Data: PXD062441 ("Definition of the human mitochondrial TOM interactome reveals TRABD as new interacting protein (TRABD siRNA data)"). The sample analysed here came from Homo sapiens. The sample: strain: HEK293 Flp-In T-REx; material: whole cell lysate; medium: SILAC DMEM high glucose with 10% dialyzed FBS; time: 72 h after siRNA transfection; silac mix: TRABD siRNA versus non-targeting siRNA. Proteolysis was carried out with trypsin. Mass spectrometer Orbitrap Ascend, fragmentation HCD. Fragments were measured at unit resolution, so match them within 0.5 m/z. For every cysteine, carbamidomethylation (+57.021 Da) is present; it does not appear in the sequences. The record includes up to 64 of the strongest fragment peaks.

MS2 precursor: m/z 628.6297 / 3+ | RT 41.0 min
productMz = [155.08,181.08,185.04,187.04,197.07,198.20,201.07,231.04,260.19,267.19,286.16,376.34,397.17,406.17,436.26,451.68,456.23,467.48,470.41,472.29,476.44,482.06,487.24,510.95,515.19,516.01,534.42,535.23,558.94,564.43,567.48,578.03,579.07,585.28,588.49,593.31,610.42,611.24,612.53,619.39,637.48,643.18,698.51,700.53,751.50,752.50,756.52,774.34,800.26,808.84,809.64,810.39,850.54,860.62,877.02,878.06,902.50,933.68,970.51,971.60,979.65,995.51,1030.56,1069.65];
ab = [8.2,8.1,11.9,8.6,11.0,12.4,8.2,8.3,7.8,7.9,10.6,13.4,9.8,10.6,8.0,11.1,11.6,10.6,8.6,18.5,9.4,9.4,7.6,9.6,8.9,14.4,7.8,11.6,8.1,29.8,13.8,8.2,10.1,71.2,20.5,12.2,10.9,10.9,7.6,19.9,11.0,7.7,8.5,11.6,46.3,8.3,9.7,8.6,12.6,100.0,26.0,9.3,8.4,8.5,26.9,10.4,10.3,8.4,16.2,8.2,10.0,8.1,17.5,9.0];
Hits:
1. MK(+8)DTDSEEEIR(+10)EAFR(+10), 99%
Modified residues: a heavy SILAC label on K2, a heavy SILAC label on R11 and a heavy SILAC label on R15
Molecular formula: C58[13C]18H122N12[15N]10O30S
Precursor error: -2.8 ppm
Cleavages seen: 7 of 14
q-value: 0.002
Taxon: Homo sapiens
Identified fragments:
ion	m/z
y1	185.04
y5	698.51
y8	1069.65
y8^2+	535.23
y10^2+	643.18
y12^2+	751.50
y13^2+	808.84
y14^2+	877.02
b14^2+	850.54